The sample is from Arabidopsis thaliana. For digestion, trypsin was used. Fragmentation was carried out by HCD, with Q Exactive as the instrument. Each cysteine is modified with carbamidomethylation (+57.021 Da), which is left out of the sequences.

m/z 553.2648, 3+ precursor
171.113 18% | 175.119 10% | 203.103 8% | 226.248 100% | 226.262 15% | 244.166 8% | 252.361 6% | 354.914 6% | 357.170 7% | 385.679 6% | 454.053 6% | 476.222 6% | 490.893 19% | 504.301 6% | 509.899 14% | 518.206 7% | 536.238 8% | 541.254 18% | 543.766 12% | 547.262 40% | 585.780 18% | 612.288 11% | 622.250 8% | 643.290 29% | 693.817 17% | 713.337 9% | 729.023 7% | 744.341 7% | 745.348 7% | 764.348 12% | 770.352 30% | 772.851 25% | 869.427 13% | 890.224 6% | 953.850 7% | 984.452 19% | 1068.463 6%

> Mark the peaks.
171.113  b(2)
175.119  y(1)
203.103  int. TT
244.166  a(3)
357.170  y(6)^2
385.679  y(7)^2
541.254  y(4)
547.262  precursor-H2O^3
585.780  y(11)^2
612.288  y(5)
643.290  y(12)^2
693.817  y(13)^2
713.337  y(6)
744.341  y(14)^2
764.348  y(15)-NH3^2
770.352  y(7)
772.851  y(15)^2
869.427  y(8)
984.452  y(9)

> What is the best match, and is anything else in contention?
{"LGTTDSVDVGTADHNR": "99%"}

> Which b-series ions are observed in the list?
b2.

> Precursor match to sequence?
Taking 553.2641 as the calculated m/z, the error equals +1.3 ppm.

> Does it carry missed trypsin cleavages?
None were missed.

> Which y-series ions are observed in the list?
y1, y4, y5, y6, y7, y8, y9, y11, y12, y13, y14 and y15.